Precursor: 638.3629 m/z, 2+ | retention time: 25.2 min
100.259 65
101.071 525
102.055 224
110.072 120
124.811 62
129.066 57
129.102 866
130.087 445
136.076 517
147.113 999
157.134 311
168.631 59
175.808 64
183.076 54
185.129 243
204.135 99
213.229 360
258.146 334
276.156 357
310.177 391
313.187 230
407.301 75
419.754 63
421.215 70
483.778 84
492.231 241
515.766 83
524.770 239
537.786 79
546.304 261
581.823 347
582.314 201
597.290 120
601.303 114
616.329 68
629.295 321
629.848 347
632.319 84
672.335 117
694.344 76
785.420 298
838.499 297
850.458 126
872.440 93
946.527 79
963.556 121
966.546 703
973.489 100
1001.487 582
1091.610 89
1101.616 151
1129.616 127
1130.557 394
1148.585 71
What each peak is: 147.113 [y1], 129.102 [y1-H2O], 966.546 [b8], 101.071 [imm Q], 136.076 [imm Y], 130.087 [y1-NH3], 310.177 [y2], 581.823 [y9++], 629.848 [precursor-NH3++], 157.134 [a2], 838.499 [b7], 546.304 [y8++], 185.129 [b2], 313.187 [b3], 1101.616 [a9], 1129.616 [b9], 850.458 [y6], 963.556 [y7], 1091.610 [y8], 483.778 [b8++], 946.527 [y7-NH3], 537.786 [y8-NH3++], 694.344 [y5], 421.215 [y3-NH3], 419.754 [b7++]
Interpretation: LAQIRQQQYK - confident
Modifications: none
Elemental formula: C56H94N18O16
Precursor mass error: +1.4 ppm
Share of listed intensity explained: 60%
Bond coverage: 8 of 9
Observed mass: 1274.711 Da

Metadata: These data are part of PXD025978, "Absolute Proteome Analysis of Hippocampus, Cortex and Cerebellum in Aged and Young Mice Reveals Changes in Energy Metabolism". Source organism: Mus musculus. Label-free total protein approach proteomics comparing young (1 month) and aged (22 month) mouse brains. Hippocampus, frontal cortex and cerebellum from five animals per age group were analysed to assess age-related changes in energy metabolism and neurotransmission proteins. Conditions of this sample: strain: C57BL/10J; extract: SDS lysate, MED FASP LysC and trypsin digest. The protein sample was treated with trypsin for digestion. The instrument in this experiment was Q Exactive HF; ions were fragmented by HCD.